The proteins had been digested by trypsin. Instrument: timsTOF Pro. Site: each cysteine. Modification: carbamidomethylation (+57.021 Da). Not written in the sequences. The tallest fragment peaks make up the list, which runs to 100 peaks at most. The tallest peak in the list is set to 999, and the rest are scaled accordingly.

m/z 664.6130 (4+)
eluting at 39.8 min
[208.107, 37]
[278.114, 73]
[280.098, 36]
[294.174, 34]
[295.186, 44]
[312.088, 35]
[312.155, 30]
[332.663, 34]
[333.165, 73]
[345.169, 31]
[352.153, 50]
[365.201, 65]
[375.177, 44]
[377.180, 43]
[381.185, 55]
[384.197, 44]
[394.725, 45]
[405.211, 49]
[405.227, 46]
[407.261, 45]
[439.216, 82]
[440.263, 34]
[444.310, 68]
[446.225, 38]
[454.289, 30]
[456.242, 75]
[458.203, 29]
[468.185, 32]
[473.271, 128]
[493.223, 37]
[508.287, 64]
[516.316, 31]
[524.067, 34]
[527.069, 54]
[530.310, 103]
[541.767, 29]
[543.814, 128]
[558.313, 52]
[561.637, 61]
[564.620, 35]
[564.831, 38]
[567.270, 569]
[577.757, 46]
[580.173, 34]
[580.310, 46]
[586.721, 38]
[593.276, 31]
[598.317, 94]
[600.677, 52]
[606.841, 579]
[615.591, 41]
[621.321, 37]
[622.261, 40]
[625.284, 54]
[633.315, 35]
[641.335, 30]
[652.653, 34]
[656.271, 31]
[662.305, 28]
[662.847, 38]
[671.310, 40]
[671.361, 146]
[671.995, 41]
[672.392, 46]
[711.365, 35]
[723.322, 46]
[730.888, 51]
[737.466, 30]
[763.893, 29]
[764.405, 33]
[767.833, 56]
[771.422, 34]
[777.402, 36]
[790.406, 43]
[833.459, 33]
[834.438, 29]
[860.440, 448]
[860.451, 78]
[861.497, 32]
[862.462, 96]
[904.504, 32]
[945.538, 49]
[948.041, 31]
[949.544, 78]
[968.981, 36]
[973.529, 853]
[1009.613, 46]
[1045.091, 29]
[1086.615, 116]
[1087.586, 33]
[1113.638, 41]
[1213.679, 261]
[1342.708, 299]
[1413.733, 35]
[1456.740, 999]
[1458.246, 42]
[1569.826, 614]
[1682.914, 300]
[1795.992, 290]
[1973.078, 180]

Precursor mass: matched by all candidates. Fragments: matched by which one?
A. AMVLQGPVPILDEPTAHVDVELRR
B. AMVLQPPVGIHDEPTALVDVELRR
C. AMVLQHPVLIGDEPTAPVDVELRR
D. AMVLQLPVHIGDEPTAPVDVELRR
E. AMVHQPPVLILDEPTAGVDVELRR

E. Matches (b and y ions) = 2 for A, 1 for B, 2 for C, 2 for D and 19 for E.

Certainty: 99%
Marked peaks:
  332.663 b6++
  381.185 b7++
  439.216 b4
  444.310 y3
  543.814 b10++
  558.313 y10++
  561.637 y15+++
  567.270 b5
  598.317 y11-NH3++
  606.841 y11++
  662.847 y12-NH3++
  671.361 y12++
  833.459 y15-NH3++
  860.440 b8
  945.538 a9
  948.041 y17++
  973.529 b9
  1045.091 y19++
  1086.615 b10
  1456.740 y13
  1569.826 y14
  1682.914 y15
  1795.992 y16